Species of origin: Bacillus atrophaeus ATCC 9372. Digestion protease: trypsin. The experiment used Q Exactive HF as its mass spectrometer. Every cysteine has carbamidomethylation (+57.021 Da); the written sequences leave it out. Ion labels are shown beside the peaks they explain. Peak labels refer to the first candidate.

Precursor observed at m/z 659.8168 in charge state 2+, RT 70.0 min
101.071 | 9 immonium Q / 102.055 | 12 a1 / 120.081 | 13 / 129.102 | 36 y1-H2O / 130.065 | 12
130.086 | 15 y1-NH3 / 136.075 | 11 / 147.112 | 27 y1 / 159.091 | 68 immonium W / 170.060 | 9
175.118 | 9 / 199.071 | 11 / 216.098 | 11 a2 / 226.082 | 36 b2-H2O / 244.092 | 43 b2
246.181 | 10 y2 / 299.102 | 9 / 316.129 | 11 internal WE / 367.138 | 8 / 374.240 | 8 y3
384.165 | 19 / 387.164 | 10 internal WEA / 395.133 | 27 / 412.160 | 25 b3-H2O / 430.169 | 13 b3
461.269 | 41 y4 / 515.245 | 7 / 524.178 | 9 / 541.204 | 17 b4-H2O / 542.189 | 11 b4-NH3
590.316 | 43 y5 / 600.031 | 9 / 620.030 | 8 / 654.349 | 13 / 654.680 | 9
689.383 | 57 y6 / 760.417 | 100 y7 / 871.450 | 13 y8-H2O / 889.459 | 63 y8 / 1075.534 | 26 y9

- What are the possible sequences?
    ENWEAVESQVK (99%)

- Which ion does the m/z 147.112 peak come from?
  m/z 147.112 represents y1, namely the last residue (K), charge 1+.